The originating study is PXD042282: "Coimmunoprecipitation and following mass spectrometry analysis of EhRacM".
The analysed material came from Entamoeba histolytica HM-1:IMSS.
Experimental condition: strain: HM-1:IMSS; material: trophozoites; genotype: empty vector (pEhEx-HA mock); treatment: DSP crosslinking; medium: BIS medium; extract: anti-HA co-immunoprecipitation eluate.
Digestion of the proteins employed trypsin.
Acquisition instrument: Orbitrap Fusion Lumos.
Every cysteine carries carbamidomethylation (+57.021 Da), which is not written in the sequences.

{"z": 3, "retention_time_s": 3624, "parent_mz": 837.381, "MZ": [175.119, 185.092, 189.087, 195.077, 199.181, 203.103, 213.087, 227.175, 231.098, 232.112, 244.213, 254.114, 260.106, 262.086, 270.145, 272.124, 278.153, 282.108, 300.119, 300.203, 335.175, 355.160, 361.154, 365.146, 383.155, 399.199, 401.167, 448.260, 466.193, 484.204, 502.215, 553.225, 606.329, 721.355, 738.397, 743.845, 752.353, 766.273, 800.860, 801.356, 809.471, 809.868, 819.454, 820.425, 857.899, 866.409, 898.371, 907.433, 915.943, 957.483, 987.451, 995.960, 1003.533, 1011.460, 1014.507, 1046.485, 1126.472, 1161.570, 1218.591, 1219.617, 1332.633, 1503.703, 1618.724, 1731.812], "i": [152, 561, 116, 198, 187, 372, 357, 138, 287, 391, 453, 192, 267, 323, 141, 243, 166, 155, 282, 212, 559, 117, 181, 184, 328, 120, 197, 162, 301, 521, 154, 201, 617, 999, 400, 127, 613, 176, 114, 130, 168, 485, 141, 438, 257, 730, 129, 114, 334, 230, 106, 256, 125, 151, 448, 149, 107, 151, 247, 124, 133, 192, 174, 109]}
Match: ETSTTCVLDGNNGFGHVN[Deamidated]GTIGMK
Certainty: confident
Modifications: deamidation on N18; Elemental formula: C103H164N30O39S2; Monoisotopic mass: 2509.1213 Da; Share of listed intensity explained: 66%
Peak assignments: 278.153 is y2+, 335.175 is y3+, 448.260 is y4+, 606.329 is y6+, 721.355 is y7+, 820.425 is y8+, 957.483 is y9+, 1014.507 is y10+, 1161.570 is y11+, 1218.591 is y12+, 1332.633 is y13+, 1503.703 is y15+, 752.353 is y15++, 1618.724 is y16+, 809.868 is y16++, 1731.812 is y17+, 866.409 is y17++, 915.943 is y18++, 995.960 is y19++, 1046.485 is y20++, 231.098 is b2+, 743.845 is y15-NH3++, 800.860 is y16-H2O++, 801.356 is y16-NH3++, 857.899 is y17-NH3++, 907.433 is y18-NH3++, 987.451 is y19-NH3++, 213.087 is b2-H2O+, 300.119 is b3-H2O+, 401.167 is b4-H2O+, 502.215 is b5-H2O+, 203.103 is a2+, 189.087 is int TS, 232.112 is int CV-CO, 260.106 is int CV, 262.086 is int TC, 272.124 is int VN[Deamidated]G, 361.154 is int TCV